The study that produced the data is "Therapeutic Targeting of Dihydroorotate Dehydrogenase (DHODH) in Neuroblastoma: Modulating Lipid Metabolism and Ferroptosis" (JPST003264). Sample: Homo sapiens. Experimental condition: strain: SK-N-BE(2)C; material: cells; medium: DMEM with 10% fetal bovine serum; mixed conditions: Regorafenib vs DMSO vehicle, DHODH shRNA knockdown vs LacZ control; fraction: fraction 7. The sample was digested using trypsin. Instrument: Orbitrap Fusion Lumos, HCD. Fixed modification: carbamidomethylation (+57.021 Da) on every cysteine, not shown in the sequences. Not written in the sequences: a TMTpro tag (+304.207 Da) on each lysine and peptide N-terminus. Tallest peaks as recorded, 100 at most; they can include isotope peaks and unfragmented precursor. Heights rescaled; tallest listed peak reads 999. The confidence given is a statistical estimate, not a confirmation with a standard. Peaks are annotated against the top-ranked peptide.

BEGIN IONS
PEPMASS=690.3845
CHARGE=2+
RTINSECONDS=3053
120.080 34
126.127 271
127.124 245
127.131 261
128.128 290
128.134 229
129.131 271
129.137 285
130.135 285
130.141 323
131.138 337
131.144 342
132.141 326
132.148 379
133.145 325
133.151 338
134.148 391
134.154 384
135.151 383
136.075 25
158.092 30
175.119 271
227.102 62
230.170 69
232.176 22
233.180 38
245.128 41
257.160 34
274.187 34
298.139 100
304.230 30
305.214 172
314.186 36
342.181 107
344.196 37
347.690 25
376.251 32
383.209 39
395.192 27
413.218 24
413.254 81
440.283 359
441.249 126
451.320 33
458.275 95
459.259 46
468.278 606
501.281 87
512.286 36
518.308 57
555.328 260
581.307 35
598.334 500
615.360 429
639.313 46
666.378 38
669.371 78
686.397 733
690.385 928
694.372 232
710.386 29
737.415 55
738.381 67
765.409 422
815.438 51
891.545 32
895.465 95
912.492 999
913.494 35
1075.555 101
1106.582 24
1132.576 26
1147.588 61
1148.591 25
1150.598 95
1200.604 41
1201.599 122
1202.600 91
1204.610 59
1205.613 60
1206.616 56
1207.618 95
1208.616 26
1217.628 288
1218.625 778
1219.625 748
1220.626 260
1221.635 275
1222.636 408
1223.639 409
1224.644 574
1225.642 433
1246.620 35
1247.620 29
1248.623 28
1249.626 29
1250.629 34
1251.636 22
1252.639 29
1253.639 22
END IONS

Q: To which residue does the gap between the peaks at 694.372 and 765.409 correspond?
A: Taking the difference yields 71.037, in agreement with alanine (A), residue mass 71.037.

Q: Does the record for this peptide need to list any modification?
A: No reportable modification.

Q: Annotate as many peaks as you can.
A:
120.080,immonium F
126.127,tag reporter
127.124,tag reporter
127.131,tag reporter
128.128,tag reporter
128.134,tag reporter
129.131,tag reporter
129.137,tag reporter
130.135,tag reporter
130.141,tag reporter
131.138,tag reporter
131.144,tag reporter
132.141,tag reporter
132.148,tag reporter
133.145,tag reporter
133.151,tag reporter
134.148,tag reporter
134.154,tag reporter
135.151,tag reporter
136.075,immonium Y
158.092,y1-NH3
175.119,y1
227.102,int PE
245.128,int PF
257.160,y2-NH3
274.187,y2
298.139,int PEA
305.214,whole tag
342.181,int PPF
344.196,int PFV
395.192,int PEAP
413.218,int APPF
440.283,a1
441.249,int PPFV
468.278,b1
501.281,y4-NH3
518.308,y4
598.334,y5-NH3
615.360,y5
639.313,int PEAPPF
666.378,a3
669.371,y6-NH3
686.397,y6
690.385,p++
694.372,b3
737.415,a4
765.409,b4
815.438,y7
895.465,y8-NH3
912.492,y8
913.494,y8 M+1
1106.582,b7

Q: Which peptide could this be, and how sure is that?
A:
#1 YPEAPPFVR | almost certain, 99%

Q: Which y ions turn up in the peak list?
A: y1, y2, y4, y5, y6, y7 and y8.